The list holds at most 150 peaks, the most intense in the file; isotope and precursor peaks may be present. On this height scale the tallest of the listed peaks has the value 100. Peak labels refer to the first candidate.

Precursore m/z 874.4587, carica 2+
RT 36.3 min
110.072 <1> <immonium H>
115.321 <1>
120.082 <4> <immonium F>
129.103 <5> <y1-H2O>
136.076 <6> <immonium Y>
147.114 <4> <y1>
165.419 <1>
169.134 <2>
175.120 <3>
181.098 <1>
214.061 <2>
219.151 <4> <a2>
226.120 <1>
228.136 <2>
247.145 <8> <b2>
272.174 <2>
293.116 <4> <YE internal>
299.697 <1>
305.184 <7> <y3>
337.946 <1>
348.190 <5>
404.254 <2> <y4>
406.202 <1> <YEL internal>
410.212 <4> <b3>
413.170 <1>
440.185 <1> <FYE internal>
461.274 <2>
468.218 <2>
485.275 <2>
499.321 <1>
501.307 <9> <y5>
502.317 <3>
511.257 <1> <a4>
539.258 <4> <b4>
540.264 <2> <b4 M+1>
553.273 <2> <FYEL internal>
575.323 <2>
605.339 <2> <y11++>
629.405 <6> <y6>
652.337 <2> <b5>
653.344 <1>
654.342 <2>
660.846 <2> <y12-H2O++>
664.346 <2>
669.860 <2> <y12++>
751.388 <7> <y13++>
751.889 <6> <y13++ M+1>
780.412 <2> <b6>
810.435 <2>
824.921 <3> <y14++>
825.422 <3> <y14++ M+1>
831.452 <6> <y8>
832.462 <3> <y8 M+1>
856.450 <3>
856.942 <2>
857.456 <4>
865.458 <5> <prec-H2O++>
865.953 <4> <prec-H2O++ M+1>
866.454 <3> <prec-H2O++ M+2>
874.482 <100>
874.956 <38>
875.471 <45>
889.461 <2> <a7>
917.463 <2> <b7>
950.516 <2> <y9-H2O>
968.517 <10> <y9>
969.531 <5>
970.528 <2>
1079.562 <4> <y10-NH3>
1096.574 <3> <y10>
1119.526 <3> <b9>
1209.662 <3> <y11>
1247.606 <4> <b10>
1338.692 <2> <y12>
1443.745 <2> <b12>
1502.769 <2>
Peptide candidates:
1. VFYELQHSDKPVGTK 99%
Intensity explained: 40%
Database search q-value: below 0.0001
Source protein: Ubiquitin carboxyl-terminal hydrolase 7 (USP7, Q93009)
Neutral mass: 1746.903 Da

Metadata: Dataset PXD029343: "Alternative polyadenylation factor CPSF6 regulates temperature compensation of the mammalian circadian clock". Sample source (organism): Homo sapiens. Sample details: strain: U-2 OS; material: cells. The proteins were cleaved with trypsin. MS/MS on Q Exactive HF, fragmentation by HCD.